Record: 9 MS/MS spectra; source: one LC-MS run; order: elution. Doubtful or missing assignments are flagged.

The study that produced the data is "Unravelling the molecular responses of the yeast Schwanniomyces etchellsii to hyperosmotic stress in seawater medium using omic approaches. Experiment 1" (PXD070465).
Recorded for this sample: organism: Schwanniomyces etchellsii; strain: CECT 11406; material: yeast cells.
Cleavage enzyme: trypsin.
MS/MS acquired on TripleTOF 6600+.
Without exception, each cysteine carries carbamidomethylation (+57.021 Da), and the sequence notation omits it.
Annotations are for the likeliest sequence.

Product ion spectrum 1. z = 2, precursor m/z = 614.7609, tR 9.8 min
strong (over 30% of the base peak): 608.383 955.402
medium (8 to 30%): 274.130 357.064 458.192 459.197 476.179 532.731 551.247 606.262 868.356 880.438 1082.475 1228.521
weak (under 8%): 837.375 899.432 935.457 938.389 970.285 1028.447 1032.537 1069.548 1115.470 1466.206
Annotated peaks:
b4: 476.18
y5: 606.26
y7: 868.36
y8-NH3: 938.39
y8: 955.40
p: 1228.52
Best match: LCSDFEESNK
Reliability: high

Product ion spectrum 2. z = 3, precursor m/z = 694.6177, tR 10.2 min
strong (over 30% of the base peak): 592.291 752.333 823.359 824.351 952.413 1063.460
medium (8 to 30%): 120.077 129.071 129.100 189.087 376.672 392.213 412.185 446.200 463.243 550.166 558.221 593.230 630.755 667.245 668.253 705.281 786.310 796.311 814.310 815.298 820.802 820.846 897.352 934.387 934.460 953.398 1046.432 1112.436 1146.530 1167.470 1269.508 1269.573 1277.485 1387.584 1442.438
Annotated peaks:
b2: 189.09
y7^2: 376.67
y4: 392.21
y8^2: 412.19
y5: 463.24
y6: 592.29
b7: 667.25
y7: 752.33
a8: 786.31
b8: 814.31
y8: 823.36
b9-H2O: 897.35
y9-H2O: 934.39
y9: 952.41
b11-H2O: 1112.44
Best match: TSGSSSCFTSQEACEAGTSK
Reliability: high

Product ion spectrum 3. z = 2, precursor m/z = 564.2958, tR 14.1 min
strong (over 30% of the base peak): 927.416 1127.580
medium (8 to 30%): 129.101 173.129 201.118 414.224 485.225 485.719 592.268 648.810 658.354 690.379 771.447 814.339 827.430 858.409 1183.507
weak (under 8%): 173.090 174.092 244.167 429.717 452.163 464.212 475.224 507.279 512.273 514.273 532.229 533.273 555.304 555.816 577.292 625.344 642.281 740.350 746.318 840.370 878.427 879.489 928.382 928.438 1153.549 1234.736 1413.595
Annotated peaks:
y1-H2O: 129.10
y2: 244.17
y7^2: 414.22
y9^2: 507.28
b5-H2O: 533.27
y5: 577.29
y6: 690.38
y7: 827.43
p: 1127.58
Best match: NSVHIEGFPK
Reliability: high

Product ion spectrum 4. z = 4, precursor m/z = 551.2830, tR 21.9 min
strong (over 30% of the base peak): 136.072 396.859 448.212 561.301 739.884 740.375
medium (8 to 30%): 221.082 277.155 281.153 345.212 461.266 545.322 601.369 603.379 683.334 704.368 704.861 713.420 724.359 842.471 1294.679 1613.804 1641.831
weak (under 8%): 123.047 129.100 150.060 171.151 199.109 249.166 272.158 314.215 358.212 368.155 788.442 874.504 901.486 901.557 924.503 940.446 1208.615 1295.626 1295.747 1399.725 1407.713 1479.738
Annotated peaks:
y5^2: 281.15
internal PIF: 358.21
y4: 448.21
y5: 561.30
b12^2: 704.37
y6: 724.36
b13^2: 739.88
b12: 1407.71
b14: 1641.83
Best match: LPIFHYNHQGSLAYIGSER
Reliability: low

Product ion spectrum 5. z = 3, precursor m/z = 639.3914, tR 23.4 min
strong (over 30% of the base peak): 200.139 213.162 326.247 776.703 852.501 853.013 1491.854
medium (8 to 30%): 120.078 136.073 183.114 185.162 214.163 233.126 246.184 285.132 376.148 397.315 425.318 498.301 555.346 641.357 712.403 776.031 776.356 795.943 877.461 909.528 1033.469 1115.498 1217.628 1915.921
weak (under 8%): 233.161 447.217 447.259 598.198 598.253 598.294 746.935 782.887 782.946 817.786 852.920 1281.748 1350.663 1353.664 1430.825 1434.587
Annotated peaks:
a2: 185.16
b2: 213.16
b3: 326.25
b4: 425.32
y12^2: 641.36
y16^2: 852.50
y12: 1281.75
y14: 1491.85
Best match: VLLVPLSSHADLSPIVKK
Reliability: low

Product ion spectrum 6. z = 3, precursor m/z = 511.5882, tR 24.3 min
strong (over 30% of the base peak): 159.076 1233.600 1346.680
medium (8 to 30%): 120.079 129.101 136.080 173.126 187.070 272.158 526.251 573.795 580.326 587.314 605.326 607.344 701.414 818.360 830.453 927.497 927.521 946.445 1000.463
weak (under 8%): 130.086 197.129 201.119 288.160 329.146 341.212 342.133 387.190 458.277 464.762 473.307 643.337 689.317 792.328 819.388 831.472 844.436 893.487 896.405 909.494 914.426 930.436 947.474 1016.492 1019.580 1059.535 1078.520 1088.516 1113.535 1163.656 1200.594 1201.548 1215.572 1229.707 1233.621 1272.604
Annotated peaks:
y1-H2O: 129.10
y1-NH3: 130.09
a2: 159.08
b2: 187.07
a3: 272.16
b4: 387.19
y4: 526.25
y9^2: 573.80
b6: 587.31
y5: 689.32
y6: 818.36
b8: 844.44
y7: 946.45
y8: 1059.54
y10-H2O: 1215.57
y10: 1233.60
y11: 1346.68
Best match: DALSSLKEYYESK
Reliability: very high

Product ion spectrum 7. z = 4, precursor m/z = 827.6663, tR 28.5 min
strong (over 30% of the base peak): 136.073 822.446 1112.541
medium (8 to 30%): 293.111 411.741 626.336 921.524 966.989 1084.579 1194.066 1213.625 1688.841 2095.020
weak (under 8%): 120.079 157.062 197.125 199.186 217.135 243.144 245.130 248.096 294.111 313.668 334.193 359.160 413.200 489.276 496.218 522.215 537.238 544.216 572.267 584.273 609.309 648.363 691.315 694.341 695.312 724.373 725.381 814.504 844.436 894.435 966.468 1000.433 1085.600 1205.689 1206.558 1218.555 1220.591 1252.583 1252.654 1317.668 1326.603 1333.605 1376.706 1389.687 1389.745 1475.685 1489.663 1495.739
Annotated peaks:
imm. F: 120.08
imm. Y: 136.07
internal PF-CO: 217.14
internal NK: 243.14
internal PF: 245.13
internal YE: 293.11
y5^2: 313.67
y4: 489.28
internal PFYE: 537.24
internal DNQW: 544.22
y5-NH3: 609.31
y5: 626.34
y6: 725.38
y7: 822.45
b14^2: 844.44
y8: 921.52
b16^2: 966.47
y9: 1084.58
b18^2: 1112.54
b19^2: 1194.07
y10: 1213.63
y11: 1376.71
b17: 2095.02
Best match: LLKDNQWNKFGVEDPFYEYVPVHVNEK
Reliability: high

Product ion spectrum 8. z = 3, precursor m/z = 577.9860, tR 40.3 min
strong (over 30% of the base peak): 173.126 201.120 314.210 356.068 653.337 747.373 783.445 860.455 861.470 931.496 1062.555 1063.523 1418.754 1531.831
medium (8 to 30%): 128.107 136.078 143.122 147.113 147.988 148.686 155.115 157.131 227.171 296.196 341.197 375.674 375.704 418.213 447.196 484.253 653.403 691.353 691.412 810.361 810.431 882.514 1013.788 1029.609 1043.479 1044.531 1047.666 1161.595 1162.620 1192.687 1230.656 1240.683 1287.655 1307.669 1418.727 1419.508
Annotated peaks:
y1: 147.11
a2: 173.13
b2: 201.12
b3-H2O: 296.20
b3: 314.21
y13^2: 653.34
y7: 747.37
b8-H2O: 783.45
y8: 860.46
y9: 931.50
y10-H2O: 1044.53
y10: 1062.56
y11: 1161.60
y13-H2O: 1287.66
y14: 1418.75
y15: 1531.83
Best match: LSLLGSVMALGATFSHK
Reliability: very high

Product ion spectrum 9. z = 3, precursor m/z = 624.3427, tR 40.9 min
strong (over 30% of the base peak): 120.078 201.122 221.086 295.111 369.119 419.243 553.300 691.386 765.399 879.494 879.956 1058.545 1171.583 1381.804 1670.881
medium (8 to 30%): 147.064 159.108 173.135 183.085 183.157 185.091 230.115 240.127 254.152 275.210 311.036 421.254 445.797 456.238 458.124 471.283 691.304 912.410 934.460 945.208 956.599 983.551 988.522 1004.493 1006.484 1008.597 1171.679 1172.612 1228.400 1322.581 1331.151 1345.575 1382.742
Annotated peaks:
imm. F: 120.08
b2: 201.12
internal SAA: 230.12
b3-H2O: 254.15
y2: 275.21
y7^2: 456.24
y11^2: 691.39
y8: 1058.55
y14: 1670.88
Best match: LSAAFPLIFSLFECKK
Reliability: high